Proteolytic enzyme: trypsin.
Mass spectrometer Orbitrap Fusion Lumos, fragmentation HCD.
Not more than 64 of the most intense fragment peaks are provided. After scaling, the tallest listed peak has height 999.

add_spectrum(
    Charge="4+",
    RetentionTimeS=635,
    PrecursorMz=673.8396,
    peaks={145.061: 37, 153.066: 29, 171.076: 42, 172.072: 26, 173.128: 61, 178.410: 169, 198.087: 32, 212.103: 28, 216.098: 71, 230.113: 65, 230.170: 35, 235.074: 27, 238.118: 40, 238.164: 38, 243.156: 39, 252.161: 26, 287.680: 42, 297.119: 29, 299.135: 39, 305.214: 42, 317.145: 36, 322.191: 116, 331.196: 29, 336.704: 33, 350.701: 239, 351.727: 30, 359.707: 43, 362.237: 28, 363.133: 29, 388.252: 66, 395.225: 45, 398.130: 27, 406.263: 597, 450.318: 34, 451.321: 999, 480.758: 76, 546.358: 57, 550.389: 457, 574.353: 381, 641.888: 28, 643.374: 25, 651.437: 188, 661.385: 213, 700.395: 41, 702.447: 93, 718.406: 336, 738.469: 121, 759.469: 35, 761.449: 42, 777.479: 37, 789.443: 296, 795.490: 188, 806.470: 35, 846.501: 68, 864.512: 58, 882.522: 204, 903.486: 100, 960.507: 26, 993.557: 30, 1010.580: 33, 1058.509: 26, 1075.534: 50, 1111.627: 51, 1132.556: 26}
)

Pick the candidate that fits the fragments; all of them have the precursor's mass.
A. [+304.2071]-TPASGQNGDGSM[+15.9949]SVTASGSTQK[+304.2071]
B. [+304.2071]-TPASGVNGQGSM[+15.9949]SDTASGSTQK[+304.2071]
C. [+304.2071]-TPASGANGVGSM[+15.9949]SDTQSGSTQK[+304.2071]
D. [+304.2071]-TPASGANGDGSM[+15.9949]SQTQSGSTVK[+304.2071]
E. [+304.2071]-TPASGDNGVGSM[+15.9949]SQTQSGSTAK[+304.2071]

[+304.2071]-TPASGANGDGSM[+15.9949]SQTQSGSTVK[+304.2071], option D. Matched b and y ions: 7 for A, 5 for B, 8 for C, 17 for D and 5 for E.

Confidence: 99%
Marked peaks:
| m/z | ion |
|---|---|
| 145.061 | internal SG |
| 172.072 | internal NG |
| 198.087 | internal SQ-H2O |
| 212.103 | internal QT-H2O |
| 216.098 | internal SQ |
| 230.113 | internal QT |
| 235.074 | internal SM[+15.9949] |
| 299.135 | internal SQT-H2O |
| 305.214 | intact tag |
| 317.145 | internal SQT |
| 363.133 | internal M[+15.9949]SQ |
| 406.263 | b1 |
| 451.321 | y1 |
| 546.358 | a3 |
| 550.389 | y2 |
| 574.353 | b3 |
| 643.374 | b4-H2O |
| 651.437 | y3 |
| 661.385 | b4 |
| 700.395 | b5-H2O |
| 718.406 | b5 |
| 738.469 | y4 |
| 761.449 | a6 |
| 777.479 | y5-H2O |
| 789.443 | b6 |
| 795.490 | y5 |
| 864.512 | y6-H2O |
| 882.522 | y6 |
| 903.486 | b7 |
| 960.507 | b8 |
| 993.557 | y7-NH3 |
| 1010.580 | y7 |
| 1058.509 | b9-NH3 |
| 1075.534 | b9 |
| 1111.627 | y8 |
| 1132.556 | b10 |